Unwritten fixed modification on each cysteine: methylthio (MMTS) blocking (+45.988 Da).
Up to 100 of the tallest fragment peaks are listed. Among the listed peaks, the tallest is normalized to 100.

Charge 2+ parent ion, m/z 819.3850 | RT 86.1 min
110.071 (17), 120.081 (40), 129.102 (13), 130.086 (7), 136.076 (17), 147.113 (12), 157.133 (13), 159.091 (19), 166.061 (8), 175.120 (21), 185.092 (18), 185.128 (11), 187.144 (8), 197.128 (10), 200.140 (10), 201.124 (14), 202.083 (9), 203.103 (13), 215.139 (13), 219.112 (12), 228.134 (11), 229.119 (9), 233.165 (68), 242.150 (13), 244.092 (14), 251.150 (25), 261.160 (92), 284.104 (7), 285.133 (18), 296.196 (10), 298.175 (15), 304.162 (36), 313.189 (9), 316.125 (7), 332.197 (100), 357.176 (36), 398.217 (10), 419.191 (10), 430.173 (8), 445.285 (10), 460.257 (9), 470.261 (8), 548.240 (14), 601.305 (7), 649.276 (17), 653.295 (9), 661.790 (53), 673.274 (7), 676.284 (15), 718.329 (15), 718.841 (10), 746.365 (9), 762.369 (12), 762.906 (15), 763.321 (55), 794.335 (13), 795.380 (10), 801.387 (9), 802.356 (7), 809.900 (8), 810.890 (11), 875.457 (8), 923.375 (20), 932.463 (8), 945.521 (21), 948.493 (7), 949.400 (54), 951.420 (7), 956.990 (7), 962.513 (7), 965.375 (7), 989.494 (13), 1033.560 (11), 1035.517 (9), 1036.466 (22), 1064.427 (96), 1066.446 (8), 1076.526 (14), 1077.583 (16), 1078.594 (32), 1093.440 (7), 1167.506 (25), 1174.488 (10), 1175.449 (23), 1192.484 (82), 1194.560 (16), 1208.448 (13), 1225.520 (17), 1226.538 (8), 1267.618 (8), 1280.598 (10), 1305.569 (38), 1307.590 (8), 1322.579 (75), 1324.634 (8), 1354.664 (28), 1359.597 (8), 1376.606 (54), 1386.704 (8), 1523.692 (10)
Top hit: TTLPCSGLGISEEER [confident, 99%]
Mods: only the fixed ones; Mass error: +7.2 ppm; Source protein: NFX1-type zinc finger-containing protein 1 (Znfx1, Q7TP99); Residues: 1919-1933; Observed mass: 1636.755 Da
Annotated peaks: y(1) at 175.120, b(2)-18 at 185.092, b(2) at 203.103, b(3)-18 at 298.175, y(2) at 304.162, b(6) at 649.276, y(12)^2+ at 661.790, y(13)^2+ at 718.329, y(6) at 762.369, y(7)-18 at 801.387, y(7)-17 at 802.356, y(8) at 932.463, b(10) at 989.494, b(11) at 1076.526, y(11) at 1225.520, y(12)-17 at 1305.569, y(12) at 1322.579
Looks chimeric with: IFALQDWSQEDER/2 at m/z 818.88, with b(2) at 261.160, b(3) at 332.197, y(3) at 419.191, b(4) at 445.285, y(6) at 763.321, y(7) at 949.400, y(8) at 1064.427, y(9) at 1192.484, y(11) at 1376.606, y(12) at 1523.692

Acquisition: Material from Rattus norvegicus was analysed. Conditions of this sample: strain: BXH6 recombinant inbred; material: liver; genotype: Tuft1 nonsense mutant. The digest was prepared with trypsin. Fragmentation by HCD; spectra measured on Orbitrap Exploris 480.